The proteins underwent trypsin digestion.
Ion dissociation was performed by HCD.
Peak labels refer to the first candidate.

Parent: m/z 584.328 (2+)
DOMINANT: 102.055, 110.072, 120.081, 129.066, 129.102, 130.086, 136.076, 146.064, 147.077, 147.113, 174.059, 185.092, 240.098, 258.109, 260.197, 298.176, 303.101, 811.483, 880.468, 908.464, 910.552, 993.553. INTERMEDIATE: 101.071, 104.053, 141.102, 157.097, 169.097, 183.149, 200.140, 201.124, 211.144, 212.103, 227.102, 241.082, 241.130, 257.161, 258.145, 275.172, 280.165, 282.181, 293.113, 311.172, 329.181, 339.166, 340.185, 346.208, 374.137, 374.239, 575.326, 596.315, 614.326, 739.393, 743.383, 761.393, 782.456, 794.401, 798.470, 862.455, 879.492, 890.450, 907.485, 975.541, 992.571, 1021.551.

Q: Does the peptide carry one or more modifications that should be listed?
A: No, nothing to report.

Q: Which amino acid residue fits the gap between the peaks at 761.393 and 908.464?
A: gap=147.071; residue=phenylalanine (F); residue mass=147.068

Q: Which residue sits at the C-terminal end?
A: Lysine, symbol K.

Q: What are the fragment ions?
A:
- y1, 147.113
- y2, 260.197
- y6, 811.483
- y7, 910.552
- b2, 258.109
- b5, 614.326
- b6, 761.393
- b7, 908.464
- b8, 1021.551
- y1-H2O, 129.102
- y1-NH3, 130.086
- b2-H2O, 240.098
- b2-NH3, 241.082
- b3-H2O, 339.166
- b5-H2O, 596.315
- b6-H2O, 743.383
- b7-H2O, 890.450
- a1, 102.055
- a3, 329.181
- a7, 880.468
- a8, 993.553
- precursor-H2O++, 575.326
- internal VT, 201.124
- Imm-Q, 101.071
- Imm-F, 120.081

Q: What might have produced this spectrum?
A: EQVTRFFLK - 0.99

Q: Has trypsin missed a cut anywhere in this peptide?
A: The sequence shows 1: after R5.